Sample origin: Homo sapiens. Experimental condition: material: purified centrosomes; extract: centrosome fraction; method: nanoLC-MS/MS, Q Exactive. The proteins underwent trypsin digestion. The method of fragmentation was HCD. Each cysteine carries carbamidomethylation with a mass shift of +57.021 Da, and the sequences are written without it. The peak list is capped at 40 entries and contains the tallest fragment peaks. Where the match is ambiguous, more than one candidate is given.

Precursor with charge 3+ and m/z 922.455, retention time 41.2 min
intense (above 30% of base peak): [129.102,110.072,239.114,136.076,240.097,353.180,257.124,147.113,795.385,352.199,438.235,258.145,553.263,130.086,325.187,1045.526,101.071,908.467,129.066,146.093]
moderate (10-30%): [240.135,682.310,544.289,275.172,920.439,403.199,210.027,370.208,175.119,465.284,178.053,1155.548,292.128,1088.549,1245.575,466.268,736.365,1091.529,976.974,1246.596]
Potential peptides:
1. QQILTHQQQLEEQDHLLEDYQK isolated at M+1 | 0.75
Precursor neutral mass: 2764.343 Da (M+1 peak)
Labelled peaks:
101.071: a1
110.072: Imm-H
129.102: y1-H2O
130.086: y1-NH3
136.076: Imm-Y
147.113: y1
239.114: b2-H2O
240.097: b2-NH3
257.124: b2
258.145: y2-NH3
275.172: y2
292.128: internal-YQ
352.199: b3-H2O
353.180: b3-NH3
370.208: b3
438.235: y3
465.284: b4-H2O
466.268: b4-NH3
544.289: b9-H2O++
553.263: y4
682.310: y5
795.385: y6
908.467: y7
920.439: b15-NH3++
976.974: b16-NH3++
1045.526: y8
1088.549: b9-NH3
1155.548: b19-NH3++
1245.575: b20++